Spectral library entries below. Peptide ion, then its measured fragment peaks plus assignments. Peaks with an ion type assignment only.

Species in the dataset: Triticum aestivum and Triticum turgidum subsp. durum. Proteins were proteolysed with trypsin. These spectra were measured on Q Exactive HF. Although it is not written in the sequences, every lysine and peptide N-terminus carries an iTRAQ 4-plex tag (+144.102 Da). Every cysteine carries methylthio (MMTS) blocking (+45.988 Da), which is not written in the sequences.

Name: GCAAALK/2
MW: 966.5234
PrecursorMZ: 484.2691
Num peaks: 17
145.11 10 tag ion
202.13 7 b1
291.21 21 y1
323.13 3 a2
351.13 6 b2
394.17 4 a3
404.30 12 y2
422.16 10 b3
475.33 11 y3
493.20 15 b4
536.24 2 a5
546.37 9 y4
564.24 14 b5
617.41 5 y5
677.32 2 b6
766.41 6 y6
967.53 100 precursor
Assignment confidence: 95%

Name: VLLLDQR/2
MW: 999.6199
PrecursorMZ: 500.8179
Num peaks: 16
101.07 9 imm Q
112.09 4 imm R-NH3
145.11 43 tag ion
175.12 42 y1
216.18 16 a1
244.18 20 b1
285.17 6 y2-H2O
286.15 14 y2-NH3
357.26 23 b2
418.20 6 y3
442.35 5 a3
470.35 24 b3
644.37 55 y5
698.45 26 b5
757.45 60 y6
1000.62 100 precursor
Assignment confidence: 98%

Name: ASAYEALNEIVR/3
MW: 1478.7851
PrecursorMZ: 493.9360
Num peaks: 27
102.05 19 imm E
136.08 51 imm Y
145.11 19 tag ion
175.12 32 y1
188.15 8 a1
216.15 11 b1
226.08 4 internal NE-H2O
228.13 6 internal LN
244.09 14 internal NE
257.16 8 y2-NH3
274.19 16 y2
346.22 14 a3
356.20 6 b3-H2O
357.17 12 internal LNE
374.21 80 b3
387.27 25 y3
509.28 15 a4
516.31 24 y4
537.28 49 b4
613.32 16 y5-NH3
630.35 100 y5
638.33 10 a5
666.32 96 b5
726.42 8 y6-NH3
737.36 62 b6
743.44 20 y6
814.48 18 y7
Assignment confidence: 99%

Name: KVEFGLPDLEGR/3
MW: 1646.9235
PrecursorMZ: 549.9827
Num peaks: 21
120.08 14 imm F
145.11 12 tag ion
175.12 10 y1
185.09 4 internal PD-CO
209.16 6 b1^2
213.09 10 internal PD
229.12 6 internal VE
232.14 13 y2
258.69 3 b2^2
361.18 5 y3
396.74 9 b4^2
400.21 5 y7^2
474.27 29 y4
516.37 6 b2
589.29 22 y5
645.41 38 b3
686.34 100 y6
849.50 91 b5
856.45 7 y8
934.59 26 a6
962.59 10 b6
Assignment confidence: 99%